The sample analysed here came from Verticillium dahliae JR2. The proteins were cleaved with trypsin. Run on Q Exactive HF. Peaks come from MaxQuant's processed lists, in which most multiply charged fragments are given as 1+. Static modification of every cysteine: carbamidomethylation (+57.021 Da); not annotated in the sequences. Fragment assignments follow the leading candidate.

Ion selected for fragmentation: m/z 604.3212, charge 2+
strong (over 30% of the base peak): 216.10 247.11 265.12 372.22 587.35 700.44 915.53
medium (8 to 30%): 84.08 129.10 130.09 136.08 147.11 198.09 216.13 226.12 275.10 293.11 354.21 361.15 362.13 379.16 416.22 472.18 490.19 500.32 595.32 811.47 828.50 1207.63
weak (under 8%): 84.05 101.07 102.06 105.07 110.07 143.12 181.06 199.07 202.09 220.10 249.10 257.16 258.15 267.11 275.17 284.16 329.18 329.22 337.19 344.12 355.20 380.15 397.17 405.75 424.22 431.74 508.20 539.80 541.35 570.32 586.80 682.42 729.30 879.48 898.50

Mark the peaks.
84.05 [Imm-E-H2O]; 84.08 [Imm-K-NH3]; 101.07 [Imm-Q]; 102.06 [a1]; 129.10 [y1-H2O]; 130.09 [y1-NH3]; 136.08 [Imm-Y]; 147.11 [y1]; 198.09 [internal SQ-H2O]; 216.10 [internal SQ]; 216.13 [internal SK]; 226.12 [internal PQ]; 257.16 [y2-H2O]; 258.15 [y2-NH3]; 265.12 [a2]; 275.10 [b2-H2O]; 275.17 [y2]; 293.11 [b2]; 329.18 [internal SQI]; 329.22 [internal ISK]; 354.21 [y3-H2O]; 355.20 [y3-NH3]; 361.15 [internal YSQ-H2O]; 362.13 [b3-H2O]; 372.22 [y3]; 379.16 [internal YSQ]; 380.15 [b3]; 405.75 [y7-H2O++]; 416.22 [internal SQIS]; 490.19 [b4-H2O]; 500.32 [y4]; 508.20 [b4]; 539.80 [y9++]; 570.32 [y5-NH3]; 587.35 [y5]; 595.32 [parent-H2O++]; 682.42 [y6-H2O]; 700.44 [y6]; 811.47 [y7-NH3]; 828.50 [y7]; 898.50 [y8-NH3]; 915.53 [y8]; 1207.63 [parent]

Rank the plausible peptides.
{"EYSQISKPQK": 0.99}

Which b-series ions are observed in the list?
b2, b3 and b4.

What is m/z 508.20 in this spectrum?
You are looking at b4 at m/z 508.20, which corresponds to the first 4 residues (EYSQ), charge 1+.

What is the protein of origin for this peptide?
60S ribosomal protein L34-B (BJF96_g1896, A0A2J8EGU0), residues 62 to 71.